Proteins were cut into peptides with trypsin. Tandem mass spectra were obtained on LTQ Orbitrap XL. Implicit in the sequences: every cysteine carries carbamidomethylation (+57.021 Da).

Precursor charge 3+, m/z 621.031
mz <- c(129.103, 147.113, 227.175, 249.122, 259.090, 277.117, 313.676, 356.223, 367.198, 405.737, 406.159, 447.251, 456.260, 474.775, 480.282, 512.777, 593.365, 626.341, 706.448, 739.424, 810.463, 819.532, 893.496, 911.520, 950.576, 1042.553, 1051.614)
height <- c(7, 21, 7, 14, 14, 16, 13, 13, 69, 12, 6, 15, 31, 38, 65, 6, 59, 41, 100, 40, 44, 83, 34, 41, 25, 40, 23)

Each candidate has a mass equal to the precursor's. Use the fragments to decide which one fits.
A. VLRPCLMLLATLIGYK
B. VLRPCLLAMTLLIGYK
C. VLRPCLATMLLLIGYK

Candidate C: VLRPCLATMLLLIGYK. The b and y ions that match come to 7 for A, 8 for B and 16 for C.

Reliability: 99%
Fragment matches: y1-H2O = 129.103 | y1 = 147.113 | int LL = 227.175 | b5²⁺ = 313.676 | y3 = 367.198 | b7²⁺ = 405.737 | b8-H2O²⁺ = 447.251 | b8²⁺ = 456.260 | y4 = 480.282 | b9-H2O²⁺ = 512.777 | y5 = 593.365 | b5 = 626.341 | y6 = 706.448 | b6 = 739.424 | b7 = 810.463 | y7 = 819.532 | b8-H2O = 893.496 | b8 = 911.520 | y8 = 950.576 | b9 = 1042.553 | y9 = 1051.614